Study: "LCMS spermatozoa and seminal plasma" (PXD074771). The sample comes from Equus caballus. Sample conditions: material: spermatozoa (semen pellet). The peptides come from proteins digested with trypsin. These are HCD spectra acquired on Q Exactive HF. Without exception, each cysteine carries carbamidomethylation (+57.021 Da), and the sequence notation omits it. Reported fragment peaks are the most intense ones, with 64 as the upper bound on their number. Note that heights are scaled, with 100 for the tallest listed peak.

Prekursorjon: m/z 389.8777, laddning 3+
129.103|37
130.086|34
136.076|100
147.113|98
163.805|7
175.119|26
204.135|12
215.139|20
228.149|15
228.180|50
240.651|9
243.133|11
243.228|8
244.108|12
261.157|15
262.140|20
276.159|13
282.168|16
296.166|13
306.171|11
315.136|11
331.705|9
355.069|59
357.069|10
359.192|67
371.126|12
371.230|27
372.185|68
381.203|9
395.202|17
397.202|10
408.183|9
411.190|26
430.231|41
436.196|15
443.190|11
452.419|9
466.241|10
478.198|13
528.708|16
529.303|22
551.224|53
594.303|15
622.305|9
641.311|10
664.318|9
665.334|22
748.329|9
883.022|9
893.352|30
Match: KHEIMVAPDK (99%)
Backbone bonds with an ion: 6 of 9 | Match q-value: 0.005 | Order not shown by the fragments: K1-E3, I4-M5
Peak labels:
147.113	y1
262.140	y2
359.192	y3
430.231	y4
529.303	y5
395.202	b3
129.103	y1-18
130.086	y1-17
622.305	b5-17